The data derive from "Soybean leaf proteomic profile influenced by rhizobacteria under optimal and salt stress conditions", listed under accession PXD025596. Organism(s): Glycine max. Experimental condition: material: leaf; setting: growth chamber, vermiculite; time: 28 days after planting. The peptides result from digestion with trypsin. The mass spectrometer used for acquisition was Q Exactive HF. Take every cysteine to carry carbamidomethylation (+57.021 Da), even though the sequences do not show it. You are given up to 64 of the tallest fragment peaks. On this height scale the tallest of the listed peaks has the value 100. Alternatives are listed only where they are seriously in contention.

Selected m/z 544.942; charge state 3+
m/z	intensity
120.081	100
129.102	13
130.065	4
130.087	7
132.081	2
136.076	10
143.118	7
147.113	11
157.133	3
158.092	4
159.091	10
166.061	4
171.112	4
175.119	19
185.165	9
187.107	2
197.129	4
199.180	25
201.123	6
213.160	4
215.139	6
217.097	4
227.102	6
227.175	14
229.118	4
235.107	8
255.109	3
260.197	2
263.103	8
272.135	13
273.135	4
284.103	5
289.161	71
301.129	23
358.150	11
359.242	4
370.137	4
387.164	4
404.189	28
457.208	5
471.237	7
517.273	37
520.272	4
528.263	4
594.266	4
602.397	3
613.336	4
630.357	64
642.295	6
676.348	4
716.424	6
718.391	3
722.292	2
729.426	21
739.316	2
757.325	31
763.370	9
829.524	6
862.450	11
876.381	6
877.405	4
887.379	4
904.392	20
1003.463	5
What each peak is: 175.119 = y1 +R, 289.161 = y2 +N, 404.189 = y3 +D, 517.273 = y4 +I, 630.357 = y5 +L, 729.426 = y6 +V, 301.129 = b2 +YH, 358.150 = b3 +G, 471.237 = b4 +L, 642.295 = b6 +GN, 757.325 = b7 +D, 904.392 = b8 +F, 1003.463 = b9 +V, 158.092 = y1-NH3, 272.135 = y2-NH3, 387.164 = y3-NH3, 613.336 = y5-NH3, 739.316 = b7-H2O, 273.135 = a2, 143.118 = internal GL-CO, 171.112 = internal GL, 185.165 = internal VL-CO, 199.180 = internal LI-CO, 201.123 = internal ID-CO, 213.160 = internal VL, 227.175 = internal LI, 229.118 = internal ID, 235.107 = internal DF-CO, 263.103 = internal DF, 120.081 = imm(F), 136.076 = imm(Y)
Rank 1: YHGLGNDFVLIDNR
Confidence: almost certain
Other candidates: nothing close
Share of listed intensity explained: 77% | Bonds covered: 11 of 13 | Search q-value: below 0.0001 | Measured neutral mass: 1631.804 Da | Stretches of unproven order: Y1-H2, G5-N6